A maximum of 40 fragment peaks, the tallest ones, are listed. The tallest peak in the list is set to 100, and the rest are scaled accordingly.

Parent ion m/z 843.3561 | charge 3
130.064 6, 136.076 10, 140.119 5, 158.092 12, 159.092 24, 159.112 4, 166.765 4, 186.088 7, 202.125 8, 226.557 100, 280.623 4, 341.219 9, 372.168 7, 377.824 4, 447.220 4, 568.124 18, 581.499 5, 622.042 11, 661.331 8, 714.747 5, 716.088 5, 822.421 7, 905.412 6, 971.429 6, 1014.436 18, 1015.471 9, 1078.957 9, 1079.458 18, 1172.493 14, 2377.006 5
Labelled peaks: Imm-Y = 136.076 | a2 = 158.092 | Imm-W = 159.092 | b2 = 186.088 | b3 = 372.168 | y11²⁺ = 661.331 | y7 = 822.421 | y17²⁺ = 1014.436 | y18²⁺ = 1078.957 | y18²⁺ iso1 = 1079.458
Candidate: NAWESMDEEDERVDEYGLGQR, probability 90%
Error: -3.7 ppm | Explained intensity: 34% | Backbone bonds with an ion: 5 of 20 | Protein: Coatomer subunit gamma (At4g34450, Q0WW26)

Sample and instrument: Species sampled: Arabidopsis thaliana. The protease used was trypsin. How were the spectra acquired? On Orbitrap Exploris 480, using HCD.